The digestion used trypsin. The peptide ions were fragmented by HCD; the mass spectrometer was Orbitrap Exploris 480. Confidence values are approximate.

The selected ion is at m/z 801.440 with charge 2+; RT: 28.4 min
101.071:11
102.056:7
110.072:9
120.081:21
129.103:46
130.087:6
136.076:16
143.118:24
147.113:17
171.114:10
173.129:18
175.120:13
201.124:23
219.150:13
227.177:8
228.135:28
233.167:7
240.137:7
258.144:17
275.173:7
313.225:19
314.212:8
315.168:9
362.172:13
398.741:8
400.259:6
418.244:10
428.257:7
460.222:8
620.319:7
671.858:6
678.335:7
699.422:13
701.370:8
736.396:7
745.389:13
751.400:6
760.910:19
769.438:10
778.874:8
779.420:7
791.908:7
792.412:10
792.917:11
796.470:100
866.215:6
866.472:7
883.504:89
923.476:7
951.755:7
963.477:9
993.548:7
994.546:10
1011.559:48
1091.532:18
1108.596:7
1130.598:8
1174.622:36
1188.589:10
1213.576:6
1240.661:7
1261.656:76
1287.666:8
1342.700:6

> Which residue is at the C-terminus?
Arginine, symbol R.

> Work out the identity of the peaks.
175.120 y1, 418.244 y4, 699.422 y7, 796.470 y8, 398.741 y8++, 883.504 y9, 1011.559 y10, 1174.622 y11, 1261.656 y12, 171.114 b2, 228.135 b3, 428.257 b5, 866.472 y9-NH3, 993.548 y10-H2O, 994.546 y10-NH3, 701.370 b7-H2O, 143.118 a2, 400.259 a5, 792.917 parent-NH3++, 173.129 internal IS-CO, 201.124 internal IS, 240.137 internal GIS-H2O, 258.144 internal GIS, 101.071 Imm-Q, 136.076 Imm-Y

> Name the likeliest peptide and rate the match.
GIGISYQSPPAISGVR
Certainty: 0.99